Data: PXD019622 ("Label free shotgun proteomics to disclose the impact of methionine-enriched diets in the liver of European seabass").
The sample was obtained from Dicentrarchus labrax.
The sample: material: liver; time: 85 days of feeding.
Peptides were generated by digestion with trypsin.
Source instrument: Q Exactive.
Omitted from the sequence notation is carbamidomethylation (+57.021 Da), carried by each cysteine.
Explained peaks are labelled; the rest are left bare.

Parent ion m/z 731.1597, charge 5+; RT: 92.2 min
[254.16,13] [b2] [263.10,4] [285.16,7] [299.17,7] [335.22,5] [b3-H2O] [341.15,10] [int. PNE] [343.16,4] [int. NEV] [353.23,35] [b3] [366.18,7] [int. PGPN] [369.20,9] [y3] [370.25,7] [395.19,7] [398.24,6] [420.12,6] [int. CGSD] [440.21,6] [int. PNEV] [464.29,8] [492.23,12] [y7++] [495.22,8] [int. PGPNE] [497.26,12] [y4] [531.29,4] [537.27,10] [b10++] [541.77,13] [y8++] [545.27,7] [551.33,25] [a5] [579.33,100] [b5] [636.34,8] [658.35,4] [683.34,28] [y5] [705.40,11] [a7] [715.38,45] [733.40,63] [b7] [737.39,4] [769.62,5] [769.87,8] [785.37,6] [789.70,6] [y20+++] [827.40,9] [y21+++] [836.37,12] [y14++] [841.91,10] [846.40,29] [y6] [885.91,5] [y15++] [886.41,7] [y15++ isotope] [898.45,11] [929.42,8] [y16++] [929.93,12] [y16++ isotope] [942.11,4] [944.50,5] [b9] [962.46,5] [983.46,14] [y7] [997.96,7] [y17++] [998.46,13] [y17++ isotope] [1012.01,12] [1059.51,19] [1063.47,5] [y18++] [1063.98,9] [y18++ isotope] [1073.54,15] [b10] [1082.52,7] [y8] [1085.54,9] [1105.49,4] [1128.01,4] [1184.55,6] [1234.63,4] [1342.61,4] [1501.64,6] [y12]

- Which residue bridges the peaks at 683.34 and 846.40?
  The gap is 163.06, which matches tyrosine (Y), residue mass 163.06.

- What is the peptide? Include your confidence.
  RPVPEPGPNEVLLQMHSVGICGSDVHYWQHGR, high

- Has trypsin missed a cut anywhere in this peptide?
  Missed cleavages: none.

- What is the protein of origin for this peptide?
  Sorbitol dehydrogenase (sord, A0A8P4G1G2), residues 21 to 52.